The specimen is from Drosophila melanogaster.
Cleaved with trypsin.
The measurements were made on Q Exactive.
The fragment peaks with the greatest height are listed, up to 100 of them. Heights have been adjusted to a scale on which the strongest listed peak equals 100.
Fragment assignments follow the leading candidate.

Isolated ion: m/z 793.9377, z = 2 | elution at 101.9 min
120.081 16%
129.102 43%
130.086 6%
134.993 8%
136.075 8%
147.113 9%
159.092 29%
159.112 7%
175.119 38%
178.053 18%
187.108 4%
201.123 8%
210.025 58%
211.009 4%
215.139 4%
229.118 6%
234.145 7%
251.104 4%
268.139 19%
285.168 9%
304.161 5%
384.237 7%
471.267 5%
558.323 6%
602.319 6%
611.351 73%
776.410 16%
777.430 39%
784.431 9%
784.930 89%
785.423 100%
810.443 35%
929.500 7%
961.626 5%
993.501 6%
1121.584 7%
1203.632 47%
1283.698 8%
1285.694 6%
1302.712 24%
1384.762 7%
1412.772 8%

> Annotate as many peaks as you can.
mz,ion
120.081,immonium F
175.119,y1
215.139,internal IT
268.139,b2-NH3
285.168,b2
304.161,y2
384.237,b3
602.319,y10++
777.430,y6
784.930,prec-H2O++
785.423,prec-NH3++
810.443,b7
993.501,y8
1203.632,y10
1283.698,b11
1285.694,y11-NH3
1302.712,y11
1384.762,a12
1412.772,b12

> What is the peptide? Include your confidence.
QRVPITDNFVIER
Match confidence: 0.99
Not ruled out: n/a

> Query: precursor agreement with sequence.
Since the calculated m/z is 793.9361, the error works out to +2.0 ppm.

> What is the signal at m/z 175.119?
The peak at m/z 175.119 comes from y1, that is, the last residue (R), charge 1+.

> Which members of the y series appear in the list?
y1, y2, y6, y8, y10 and y11.

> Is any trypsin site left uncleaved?
The missed-cleavage count is 1, with no cut after R2.